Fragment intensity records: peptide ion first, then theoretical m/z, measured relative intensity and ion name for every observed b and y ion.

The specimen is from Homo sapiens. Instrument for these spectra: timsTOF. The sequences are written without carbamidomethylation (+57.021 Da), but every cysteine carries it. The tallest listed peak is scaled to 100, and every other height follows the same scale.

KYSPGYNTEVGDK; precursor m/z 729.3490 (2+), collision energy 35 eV
292.17 100 [b2] | 379.20 45 [b3] | 418.23 26 [y4] | 762.36 23 [y7] | 1079.50 22 [y10] | 1139.54 47 [b10] | 1166.53 35 [y11] | 1196.56 21 [b11] |
1329.60 21 [y12]

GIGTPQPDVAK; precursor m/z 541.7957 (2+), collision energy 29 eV
329.18 100 [b4] | 657.36 40 [y6] | 754.41 30 [y7] | 855.46 91 [y8] | 865.44 66 [b9] | 912.48 74 [y9] | 936.48 57 [b10]

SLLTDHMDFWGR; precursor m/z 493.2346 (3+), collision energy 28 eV
232.14 29 [y2] | 314.21 26 [b3] | 415.26 42 [b4] | 418.22 24 [y3] | 474.71 51 [y7^2+] | 532.22 37 [y8^2+] | 565.29 55 [y4] | 582.75 48 [y9^2+] |
639.29 100 [y10^2+] | 680.32 47 [y5] | 811.36 20 [y6] | 913.41 41 [b8] | 948.41 34 [y7] | 1063.44 27 [y8] | 1164.49 9 [y9]

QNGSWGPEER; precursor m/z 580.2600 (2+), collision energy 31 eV
243.11 32 [b2] | 300.13 30 [b3] | 304.16 68 [y2] | 387.16 28 [b4] | 433.20 30 [y3] | 530.26 70 [y4] | 587.28 100 [y5] | 773.36 31 [y6] |
860.39 22 [y7] | 917.41 38 [y8] | 1031.45 35 [y9]

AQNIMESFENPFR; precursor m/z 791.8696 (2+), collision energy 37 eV
200.10 4 [b2] | 314.15 100 [b3] | 322.19 11 [y2] | 419.24 65 [y3] | 427.23 37 [b4] | 533.28 46 [y4] | 558.27 14 [b5] | 662.33 16 [y5] |
687.31 20 [b6] | 774.35 11 [b7] | 809.39 44 [y6] | 896.43 28 [y7] | 921.41 5 [b8] | 1025.47 16 [y8] | 1050.46 10 [b9] | 1156.51 46 [y9] |
1164.50 7 [b10] | 1261.55 5 [b11] | 1269.59 7 [y10] | 1383.64 11 [y11]

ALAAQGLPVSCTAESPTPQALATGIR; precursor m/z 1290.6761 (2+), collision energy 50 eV
345.22 36 [y3] | 455.26 100 [b5] | 512.28 76 [b6] | 625.37 54 [b7] | 630.39 55 [y6] | 821.49 65 [b9] | 908.52 38 [b10] | 926.54 50 [y9] |
1027.59 67 [y10] | 1124.64 65 [y11] | 1211.67 77 [y12]

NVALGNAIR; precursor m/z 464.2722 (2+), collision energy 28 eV
214.12 7 [b2] | 285.16 9 [b3] | 288.20 15 [y2] | 359.24 17 [y3] | 455.26 8 [b5] | 473.28 7 [y4] | 530.30 64 [y5] | 569.30 9 [b6] |
643.39 32 [y6] | 714.43 100 [y7]

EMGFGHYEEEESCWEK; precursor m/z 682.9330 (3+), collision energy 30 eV
261.09 42 [b2] | 355.15 76 [y5^2+] | 462.23 59 [y3] | 522.20 88 [b5] | 540.71 49 [b9^2+] | 605.23 64 [b10^2+] | 622.27 89 [y4] | 709.30 55 [y5] |
713.27 65 [b12^2+] | 763.30 47 [y11^2+] | 791.81 100 [y12^2+] | 838.34 42 [y6] | 865.34 76 [y13^2+] | 893.85 47 [y14^2+] | 959.37 49 [y15^2+] | 967.38 38 [y7] |
1096.43 55 [y8] | 1388.53 30 [y10]

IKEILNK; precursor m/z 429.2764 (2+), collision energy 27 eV
242.19 13 [b2] | 261.16 12 [y2] | 371.23 16 [b3] | 374.24 29 [y3] | 484.31 19 [b4] | 487.32 14 [y4] | 597.40 21 [b5] | 616.37 100 [y5] |
711.44 9 [b6] | 744.46 4 [y6]

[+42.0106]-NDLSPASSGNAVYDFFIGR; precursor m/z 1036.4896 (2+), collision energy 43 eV
232.14 42 [y2] | 272.09 53 [b2] | 345.22 84 [y3] | 385.17 75 [b3] | 472.20 100 [b4] | 492.29 94 [y4] | 569.26 40 [b5] | 639.36 46 [y5] |
640.29 34 [b6] | 727.33 86 [b7] | 754.39 49 [y6] | 814.36 59 [b8] | 917.45 54 [y7] | 985.42 31 [b10] | 1016.52 31 [y8] | 1056.46 63 [b11] |
1087.56 35 [y9] | 1155.53 34 [b12] | 1201.60 28 [y10] | 1258.62 49 [y11] | 1318.59 39 [b13] | 1345.65 39 [y12] | 1432.69 39 [y13] | 1433.62 26 [b14] |
1600.78 42 [y15] | 1687.81 22 [y16]

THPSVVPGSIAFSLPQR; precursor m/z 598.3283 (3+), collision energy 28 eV
239.11 19 [b2] | 303.18 38 [y2] | 336.17 16 [b3] | 374.21 21 [y6^2+] | 400.23 91 [y3] | 423.20 26 [b4] | 431.72 61 [b9^2+] | 466.27 27 [y8^2+] |
488.27 42 [b10^2+] | 513.31 40 [y4] | 522.27 20 [b5] | 523.79 27 [b11^2+] | 586.82 21 [y11^2+] | 597.32 35 [b12^2+] | 600.35 99 [y5] | 621.34 91 [b6] |
636.36 20 [y12^2+] | 640.84 33 [b13^2+] | 697.38 24 [b14^2+] | 718.39 17 [b7] | 729.41 23 [y14^2+] | 747.41 47 [y6] | 775.41 21 [b8] | 777.94 28 [y15^2+] |
818.45 100 [y7] | 862.44 37 [b9] | 931.54 11 [y8] | 975.53 27 [b10] | 1018.57 13 [y9] | 1046.56 27 [b11] | 1075.59 14 [y10] | 1172.64 18 [y11] |
1280.66 11 [b13]

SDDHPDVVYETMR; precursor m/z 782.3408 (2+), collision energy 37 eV
407.21 44 [y3] | 455.15 100 [b4] | 552.20 49 [b5] | 766.30 33 [b7] | 798.38 48 [y6] | 865.37 31 [b8] | 897.45 22 [y7] | 1012.48 24 [y8] |
1109.53 52 [y9] | 1157.47 46 [b10]

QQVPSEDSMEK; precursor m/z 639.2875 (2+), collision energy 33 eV
257.12 100 [b2] | 356.19 81 [b3] | 407.20 64 [y3] | 494.23 61 [y4] | 738.30 75 [y6] | 784.35 68 [b7] | 825.33 55 [y7] | 871.38 82 [b8] |
922.38 85 [y8] | 1002.42 81 [b9] | 1021.45 42 [y9] | 1131.46 96 [b10]